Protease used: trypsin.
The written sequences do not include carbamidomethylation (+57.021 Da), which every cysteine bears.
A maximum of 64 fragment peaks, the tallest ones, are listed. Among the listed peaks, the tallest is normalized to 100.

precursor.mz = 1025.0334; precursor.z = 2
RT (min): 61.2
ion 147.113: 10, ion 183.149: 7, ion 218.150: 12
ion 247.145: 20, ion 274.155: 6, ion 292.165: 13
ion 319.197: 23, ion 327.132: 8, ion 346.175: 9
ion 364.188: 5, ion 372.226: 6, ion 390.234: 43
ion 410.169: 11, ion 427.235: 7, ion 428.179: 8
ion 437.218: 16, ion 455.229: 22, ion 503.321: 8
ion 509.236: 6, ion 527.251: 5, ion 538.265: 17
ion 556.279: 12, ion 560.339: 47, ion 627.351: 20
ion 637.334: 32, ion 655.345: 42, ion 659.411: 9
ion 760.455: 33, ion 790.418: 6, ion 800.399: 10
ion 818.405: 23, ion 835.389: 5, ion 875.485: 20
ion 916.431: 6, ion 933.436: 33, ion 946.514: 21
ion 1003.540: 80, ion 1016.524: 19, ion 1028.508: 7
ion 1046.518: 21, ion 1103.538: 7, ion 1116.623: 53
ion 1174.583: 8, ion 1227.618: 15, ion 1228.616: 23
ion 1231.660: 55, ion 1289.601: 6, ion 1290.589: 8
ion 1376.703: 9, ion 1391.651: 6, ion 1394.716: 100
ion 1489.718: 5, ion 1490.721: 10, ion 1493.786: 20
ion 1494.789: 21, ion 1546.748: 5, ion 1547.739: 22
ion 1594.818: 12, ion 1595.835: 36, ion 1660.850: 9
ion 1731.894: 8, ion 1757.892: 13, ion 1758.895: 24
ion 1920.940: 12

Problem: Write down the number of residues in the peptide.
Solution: The peptide has 19 residues.

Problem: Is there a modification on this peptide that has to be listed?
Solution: The answer is no.

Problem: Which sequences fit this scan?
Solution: {"KYYTVYDLGADTVGIATAK": "99%"}

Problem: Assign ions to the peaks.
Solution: 147.113 y1+ | 218.150 y2+ | 274.155 b2-H2O+ | 292.165 b2+ | 319.197 y3+ | 327.132 YY internal | 346.175 YTV-H2O internal | 364.188 YTV internal | 372.226 y4-H2O+ | 390.234 y4+ | 410.169 YYT-H2O internal | 427.235 a3+ | 428.179 YYT internal | 437.218 b3-H2O+ | 455.229 b3+ | 503.321 y5+ | 527.251 YYTV internal | 538.265 b4-H2O+ | 556.279 b4+ | 560.339 y6+ | 627.351 a5+ | 637.334 b5-H2O+ | 655.345 b5+ | 659.411 y7+ | 760.455 y8+ | 790.418 a6+ | 800.399 b6-H2O+ | 818.405 b6+ | 875.485 y9+ | 933.436 b7+ | 946.514 y10+ | 1003.540 y11+ | 1016.524 prec-NH3++ | 1028.508 b8-H2O+ | 1046.518 b8+ | 1103.538 b9+ | 1116.623 y12+ | 1174.583 b10+ | 1231.660 y13+ | 1289.601 b11+ | 1376.703 y14-H2O+ | 1394.716 y14+ | 1489.718 b13+ | 1493.786 y15+ | 1494.789 y15+ iso1 | 1546.748 b14+ | 1594.818 y16+ | 1757.892 y17+ | 1758.895 y17+ iso1 | 1920.940 y18+

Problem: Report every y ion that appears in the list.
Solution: y1, y2, y3, y4, y5, y6, y7, y8, y9, y10, y11, y12, y13, y14, y15, y16, y17 and y18.

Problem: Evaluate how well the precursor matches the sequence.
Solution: We calculate m/z 1025.0306, so the error is +2.7 ppm.